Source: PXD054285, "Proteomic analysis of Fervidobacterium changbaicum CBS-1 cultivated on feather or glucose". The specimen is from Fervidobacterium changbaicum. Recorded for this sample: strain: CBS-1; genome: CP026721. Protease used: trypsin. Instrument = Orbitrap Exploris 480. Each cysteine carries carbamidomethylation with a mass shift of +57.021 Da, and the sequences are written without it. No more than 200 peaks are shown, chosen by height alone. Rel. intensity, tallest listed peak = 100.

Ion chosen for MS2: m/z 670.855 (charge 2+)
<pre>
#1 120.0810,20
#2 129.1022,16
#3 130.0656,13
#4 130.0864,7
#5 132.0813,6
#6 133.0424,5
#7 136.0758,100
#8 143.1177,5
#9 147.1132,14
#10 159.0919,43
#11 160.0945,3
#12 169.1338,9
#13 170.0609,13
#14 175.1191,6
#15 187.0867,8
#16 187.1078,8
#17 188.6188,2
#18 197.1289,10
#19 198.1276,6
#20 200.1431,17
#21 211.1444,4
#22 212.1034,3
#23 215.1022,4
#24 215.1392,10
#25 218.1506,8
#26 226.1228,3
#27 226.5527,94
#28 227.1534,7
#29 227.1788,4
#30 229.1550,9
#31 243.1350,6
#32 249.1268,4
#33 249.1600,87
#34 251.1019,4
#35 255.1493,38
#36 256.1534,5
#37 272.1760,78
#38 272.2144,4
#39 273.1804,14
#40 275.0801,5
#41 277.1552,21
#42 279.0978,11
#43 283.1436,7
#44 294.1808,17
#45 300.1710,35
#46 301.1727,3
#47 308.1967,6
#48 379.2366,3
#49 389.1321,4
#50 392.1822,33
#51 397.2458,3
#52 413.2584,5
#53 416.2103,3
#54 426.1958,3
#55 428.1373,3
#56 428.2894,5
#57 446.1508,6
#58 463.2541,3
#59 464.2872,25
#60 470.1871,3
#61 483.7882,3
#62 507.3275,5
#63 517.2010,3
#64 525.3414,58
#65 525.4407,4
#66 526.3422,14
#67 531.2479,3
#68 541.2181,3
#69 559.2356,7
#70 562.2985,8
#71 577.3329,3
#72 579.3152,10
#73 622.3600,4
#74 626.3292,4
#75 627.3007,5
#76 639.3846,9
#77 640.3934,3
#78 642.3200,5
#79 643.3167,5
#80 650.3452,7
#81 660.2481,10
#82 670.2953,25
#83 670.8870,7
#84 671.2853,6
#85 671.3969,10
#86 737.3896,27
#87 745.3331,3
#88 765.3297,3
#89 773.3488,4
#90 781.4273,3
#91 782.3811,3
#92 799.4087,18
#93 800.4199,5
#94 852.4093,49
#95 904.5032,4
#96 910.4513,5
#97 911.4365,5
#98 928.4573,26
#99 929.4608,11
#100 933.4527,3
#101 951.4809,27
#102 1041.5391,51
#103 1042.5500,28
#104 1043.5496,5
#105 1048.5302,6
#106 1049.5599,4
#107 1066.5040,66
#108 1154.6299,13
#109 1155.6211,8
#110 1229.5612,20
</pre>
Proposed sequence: WLLECNPPLAK (very high)
PTMs: only the fixed ones; Molecular formula: C62H97N15O16S; Calculated monoisotopic mass: 1339.6958 Da; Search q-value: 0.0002; Protein: Alpha-1,4 glucan phosphorylase (CBS1_06535, A0ABX5QUZ0); Position in protein: 474-484; Taxon: Fervidobacterium changbaicum; Stretches of unproven order: P8-L9
Labelled peaks:
272.1760 → a2
525.3414 → y5
1041.5391 → y9
159.0919 → imm. W
300.1710 → b2
1042.5500 → y9 M+1
928.4573 → y8
799.4087 → y7
129.1022 → y1-H2O
147.1132 → y1
526.3422 → y5 M+1
273.1804 → a2 M+1
1154.6299 → y10
929.4608 → y8 M+1
639.3846 → y6
218.1506 → y2
130.0864 → y1-NH3
308.1967 → int(PPL)
428.2894 → y4
911.4365 → y8-NH3
133.0424 → imm. C(cam)
413.2584 → b3
910.4513 → y8-H2O
1043.5496 → y9 M+2
622.3600 → y6-NH3
301.1727 → b2 M+1
782.3811 → y7-NH3
379.2366 → int(PPLA)
640.3934 → y6 M+1
160.0945 → imm. W M+1
Likely co-fragmented peptide: LYDVDSADGIFK, 2+, precursor 671.83. Ions: b2 277.1552, y2 294.1808, b3 392.1822, y4 464.2872, y5 579.3152, y7 737.3896, y8 852.4093, y9 951.4809, y10 1066.5040